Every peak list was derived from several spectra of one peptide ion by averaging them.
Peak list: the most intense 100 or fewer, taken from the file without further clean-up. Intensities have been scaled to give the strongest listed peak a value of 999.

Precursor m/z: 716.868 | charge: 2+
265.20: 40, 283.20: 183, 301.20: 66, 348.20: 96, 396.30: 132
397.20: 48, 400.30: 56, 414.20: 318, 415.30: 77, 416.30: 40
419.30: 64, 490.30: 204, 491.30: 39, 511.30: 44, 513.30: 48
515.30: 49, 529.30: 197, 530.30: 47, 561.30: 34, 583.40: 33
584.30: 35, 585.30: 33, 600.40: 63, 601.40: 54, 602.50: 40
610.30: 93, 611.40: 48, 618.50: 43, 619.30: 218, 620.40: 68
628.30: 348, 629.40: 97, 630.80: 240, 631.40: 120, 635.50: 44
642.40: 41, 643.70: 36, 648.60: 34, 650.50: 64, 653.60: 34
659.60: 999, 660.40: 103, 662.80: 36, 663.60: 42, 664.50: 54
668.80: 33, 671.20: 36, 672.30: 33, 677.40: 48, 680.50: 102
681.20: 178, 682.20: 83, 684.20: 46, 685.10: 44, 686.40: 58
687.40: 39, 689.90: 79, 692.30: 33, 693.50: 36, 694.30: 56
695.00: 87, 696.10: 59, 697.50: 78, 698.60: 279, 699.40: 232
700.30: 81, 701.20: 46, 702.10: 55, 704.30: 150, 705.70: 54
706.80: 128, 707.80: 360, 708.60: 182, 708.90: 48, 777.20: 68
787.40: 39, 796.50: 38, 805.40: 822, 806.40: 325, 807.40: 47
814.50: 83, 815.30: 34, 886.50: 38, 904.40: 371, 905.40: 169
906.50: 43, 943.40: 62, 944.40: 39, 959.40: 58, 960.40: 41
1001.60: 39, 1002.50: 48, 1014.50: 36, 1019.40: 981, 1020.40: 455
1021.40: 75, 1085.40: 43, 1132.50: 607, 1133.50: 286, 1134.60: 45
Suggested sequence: DGKIDVSVEAASGGK
Confidence in the match: confident
Intensity explained: 66%
Protein's organism: Rattus norvegicus
Peaks accounted for: 283.20 (b3-H2O), 301.20 (b3), 348.20 (y4), 396.30 (b4-H2O), 414.20 (b4), 415.30 (b4 M+1), 419.30 (y5), 490.30 (y6), 491.30 (y6 M+1), 511.30 (b5-H2O), 529.30 (b5), 530.30 (b5 M+1), 600.40 (a6), 610.30 (b6-H2O), 619.30 (y7), 620.40 (y7 M+1), 628.30 (b6), 629.40 (b6 M+1), 630.80 (y13²⁺), 659.60 (y14²⁺), 707.80 (precursor-H2O²⁺), 787.40 (y9-H2O), 805.40 (y9), 806.40 (y9 M+1), 814.50 (b8), 886.50 (y10-H2O), 904.40 (y10), 905.40 (y10 M+1), 943.40 (b9), 944.40 (b9 M+1), 1014.50 (b10), 1019.40 (y11), 1020.40 (y11 M+1), 1132.50 (y12), 1133.50 (y12 M+1)

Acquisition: The origin of the sample is Rattus norvegicus. Fragment ions were generated by CID. The fragment scans are low resolution (about ±0.5 m/z).